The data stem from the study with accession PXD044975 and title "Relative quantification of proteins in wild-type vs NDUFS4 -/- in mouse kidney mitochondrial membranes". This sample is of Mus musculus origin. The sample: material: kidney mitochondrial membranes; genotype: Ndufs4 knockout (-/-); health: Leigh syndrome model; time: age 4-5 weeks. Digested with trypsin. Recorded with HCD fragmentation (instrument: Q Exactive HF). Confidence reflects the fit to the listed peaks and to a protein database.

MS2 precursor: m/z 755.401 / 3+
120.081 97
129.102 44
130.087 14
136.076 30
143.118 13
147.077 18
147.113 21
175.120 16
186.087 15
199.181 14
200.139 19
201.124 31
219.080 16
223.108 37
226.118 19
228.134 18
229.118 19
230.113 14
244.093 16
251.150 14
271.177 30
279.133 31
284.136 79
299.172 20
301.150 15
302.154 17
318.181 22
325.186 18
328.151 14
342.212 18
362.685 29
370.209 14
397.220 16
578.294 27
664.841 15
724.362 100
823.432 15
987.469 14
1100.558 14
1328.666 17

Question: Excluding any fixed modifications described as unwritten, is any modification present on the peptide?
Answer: No.

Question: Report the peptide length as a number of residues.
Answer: The peptide has 22 residues.

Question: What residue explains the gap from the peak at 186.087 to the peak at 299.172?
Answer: The spacing of 113.085 matches leucine or isoleucine (L/I), whose residue mass is 113.084.

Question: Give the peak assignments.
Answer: 147.08 (y1+ +Q); 284.14 (y2+ +H); 397.22 (y3+ +I); 724.36 (y6+ +PTE); 362.69 (y6++); 823.43 (y7+ +V); 186.09 (b3+ +AGG); 299.17 (b4+ +L); 370.21 (b5+ +A); 987.47 (b11+); 1100.56 (b12+ +I); 1328.67 (b14+ +LD); 664.84 (b14++); 271.18 (a4+); 342.21 (a5+); 228.13 (int(GGL)); 301.15 (int(GDK)); 328.15 (int(PTE)); 578.29 (int(PTEIH))

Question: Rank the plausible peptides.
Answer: AGGLATTGDKDILDIVPTEIHQ
Estimated confidence: confident, 99%

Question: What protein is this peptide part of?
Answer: Fructose-1,6-bisphosphatase 1 (Fbp1, Q9QXD6), residues 292 to 313 (shared; other genes: 1).